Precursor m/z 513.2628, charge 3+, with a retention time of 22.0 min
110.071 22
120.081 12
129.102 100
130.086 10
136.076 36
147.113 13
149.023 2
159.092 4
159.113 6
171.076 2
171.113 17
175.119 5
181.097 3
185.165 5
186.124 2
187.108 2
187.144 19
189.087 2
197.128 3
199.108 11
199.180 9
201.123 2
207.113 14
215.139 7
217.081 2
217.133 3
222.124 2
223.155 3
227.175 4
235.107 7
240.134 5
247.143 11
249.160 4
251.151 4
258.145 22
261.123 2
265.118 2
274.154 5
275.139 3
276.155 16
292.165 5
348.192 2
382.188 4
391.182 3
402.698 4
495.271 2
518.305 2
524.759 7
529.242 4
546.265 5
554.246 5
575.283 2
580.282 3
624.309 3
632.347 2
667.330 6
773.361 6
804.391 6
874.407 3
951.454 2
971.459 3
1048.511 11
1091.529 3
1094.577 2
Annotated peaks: 147.113 [y1 +K]; 276.155 [y2 +E]; 391.182 [y3 +D]; 554.246 [y4 +Y]; 667.330 [y5 +L]; 804.391 [y6 +H]; 402.698 [y6 2+]; 951.454 [y7 +F]; 1048.511 [y8 +P]; 524.759 [y8 2+]; 575.283 [y9 2+ +T]; 292.165 [b2 +KY]; 129.102 [y1-H2O]; 130.086 [y1-NH3]; 258.145 [y2-H2O]; 274.154 [b2-H2O]; 275.139 [b2-NH3]; 382.188 [internal PFH]; 495.271 [internal PFHL]; 529.242 [internal HLYD]; 773.361 [internal PFHLYD]; 110.071 [imm H]; 120.081 [imm F]; 136.076 [imm Y]
Likeliest peptide: KYPTPFHLYDEK - 0.99
PTMs: none | Formula: C74H104N16O20 | Error: +3.4 ppm | Matched intensity: 62% | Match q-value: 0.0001 | Neutral mass: 1536.767 Da

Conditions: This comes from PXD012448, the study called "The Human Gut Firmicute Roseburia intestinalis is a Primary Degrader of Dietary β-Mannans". Organism of origin: Roseburia intestinalis L1-82. The peptides come from proteins digested with trypsin. The peptide ions were fragmented by HCD; the mass spectrometer was Q Exactive.